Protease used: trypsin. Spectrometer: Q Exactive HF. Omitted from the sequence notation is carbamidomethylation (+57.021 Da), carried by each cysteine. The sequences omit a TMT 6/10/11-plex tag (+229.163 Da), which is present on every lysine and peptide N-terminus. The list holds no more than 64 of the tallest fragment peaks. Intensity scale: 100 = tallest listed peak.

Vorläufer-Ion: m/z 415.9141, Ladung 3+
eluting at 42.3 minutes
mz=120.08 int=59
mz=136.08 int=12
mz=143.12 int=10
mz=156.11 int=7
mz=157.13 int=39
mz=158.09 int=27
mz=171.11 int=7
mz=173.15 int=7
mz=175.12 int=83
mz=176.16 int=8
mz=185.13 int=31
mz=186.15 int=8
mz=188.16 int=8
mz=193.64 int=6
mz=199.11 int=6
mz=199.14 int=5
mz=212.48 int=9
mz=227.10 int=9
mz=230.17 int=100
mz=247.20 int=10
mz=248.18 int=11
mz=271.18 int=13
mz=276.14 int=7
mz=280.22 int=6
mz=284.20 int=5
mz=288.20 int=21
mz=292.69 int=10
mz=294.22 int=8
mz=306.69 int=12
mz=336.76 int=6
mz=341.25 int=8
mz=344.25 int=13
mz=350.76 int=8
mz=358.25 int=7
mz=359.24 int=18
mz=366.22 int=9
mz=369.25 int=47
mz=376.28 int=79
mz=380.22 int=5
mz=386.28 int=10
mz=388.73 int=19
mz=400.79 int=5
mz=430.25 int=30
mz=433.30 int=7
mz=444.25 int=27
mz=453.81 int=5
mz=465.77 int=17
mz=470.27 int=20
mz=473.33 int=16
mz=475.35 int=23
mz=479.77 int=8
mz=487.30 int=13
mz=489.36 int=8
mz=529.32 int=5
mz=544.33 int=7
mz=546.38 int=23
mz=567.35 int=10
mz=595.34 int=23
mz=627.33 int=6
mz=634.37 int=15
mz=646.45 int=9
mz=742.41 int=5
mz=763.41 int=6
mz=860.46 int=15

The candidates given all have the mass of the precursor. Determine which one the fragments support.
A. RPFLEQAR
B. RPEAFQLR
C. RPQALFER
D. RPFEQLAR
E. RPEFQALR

Answer: E, RPEFQALR. The matched b and y ions number 5 for A, 9 for B, 5 for C, 9 for D and 12 for E.

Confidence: confident
Fragment annotation: y1 175.12, y2 288.20, y3 359.24, y4 487.30, y5 634.37, y6 763.41, y7 860.46, b1 2+ 193.64, b3 2+ 306.69, b4 2+ 380.22, b5 2+ 444.25, b6 2+ 479.77, y1-NH3 158.09, y2-NH3 271.18, y4-NH3 470.27, b3-NH3 595.34, b4-NH3 742.41, Imm-F 120.08, tag ion 230.17